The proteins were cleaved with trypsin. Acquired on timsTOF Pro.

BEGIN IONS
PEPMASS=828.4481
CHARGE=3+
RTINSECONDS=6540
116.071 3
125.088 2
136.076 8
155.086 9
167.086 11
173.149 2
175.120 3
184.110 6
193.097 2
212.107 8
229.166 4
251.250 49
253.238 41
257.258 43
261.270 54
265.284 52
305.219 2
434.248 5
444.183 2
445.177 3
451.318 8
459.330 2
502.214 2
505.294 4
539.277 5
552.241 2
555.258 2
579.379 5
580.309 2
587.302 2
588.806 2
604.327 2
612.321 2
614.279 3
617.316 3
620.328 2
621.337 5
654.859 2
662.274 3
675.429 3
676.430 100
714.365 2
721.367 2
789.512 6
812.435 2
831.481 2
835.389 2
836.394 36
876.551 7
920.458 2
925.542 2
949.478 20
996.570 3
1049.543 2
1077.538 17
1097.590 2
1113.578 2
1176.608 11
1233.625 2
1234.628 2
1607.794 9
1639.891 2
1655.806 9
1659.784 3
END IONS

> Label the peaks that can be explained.
y1 +K[TMTpro] at 451.318; y2 +Q at 579.379; y3 +P at 676.430; y4 +I at 789.512; y5 +S at 876.551; b2 +[TMTpro]-EA at 505.294; b3 +D at 620.328; b4 +T at 721.367; b5 +D at 836.394; b6 +I at 949.478; b7 +Q at 1077.538; b8 +V at 1176.608; b9 +G at 1233.625; b12 +PNY at 1607.794; a7 at 1049.543; Y immonium at 136.076; b9+i at 1234.628

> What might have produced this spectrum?
[TMTpro]-EADTDIQVGPNYSIPQK[TMTpro] (high, 99%)